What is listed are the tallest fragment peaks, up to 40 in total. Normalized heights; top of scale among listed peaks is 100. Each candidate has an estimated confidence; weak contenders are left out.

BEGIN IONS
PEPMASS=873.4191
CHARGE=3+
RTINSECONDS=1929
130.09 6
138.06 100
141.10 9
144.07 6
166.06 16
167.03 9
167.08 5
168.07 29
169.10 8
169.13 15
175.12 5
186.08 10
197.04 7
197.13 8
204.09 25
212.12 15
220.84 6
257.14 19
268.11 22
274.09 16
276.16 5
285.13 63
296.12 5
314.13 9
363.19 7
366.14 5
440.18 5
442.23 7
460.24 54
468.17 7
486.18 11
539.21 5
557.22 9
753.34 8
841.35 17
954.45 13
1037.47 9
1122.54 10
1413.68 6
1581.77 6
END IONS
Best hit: FHPDTGDAPVPAPVGDQKDVDPSEK (confidence 0.90)
Cleavages seen: 7 of 24
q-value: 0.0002
From protein: Nucleobindin-1 (NUCB1, A0A3Q2KN19)
Precursor neutral mass: 2617.235 Da
Order not fixed by the main ion series: F1-H2, P3-A8, P9-V10, P11-A12, P13-D21, E24-K25
Fragment assignments:
285.13	b2
460.24	y4
257.14	a2
841.35	b8
486.18	internal-PDTGD
1037.47	b10
557.22	internal-PDTGDA
314.13	internal-PDT
442.23	y4-H2O
363.19	y3
130.09	y1-NH3
1581.77	y15
1413.68	y13
296.12	internal-PDT-H2O
276.16	y2

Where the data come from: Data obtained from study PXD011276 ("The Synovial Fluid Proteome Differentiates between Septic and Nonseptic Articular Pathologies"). This one is from Equus caballus. The sample: material: synovial fluid; health: healthy; collection: post mortem, abattoir; extract: ProteoMiner low-abundance protein enrichment, on-bead tryptic digest. Digested with trypsin. Spectrometer: Q Exactive.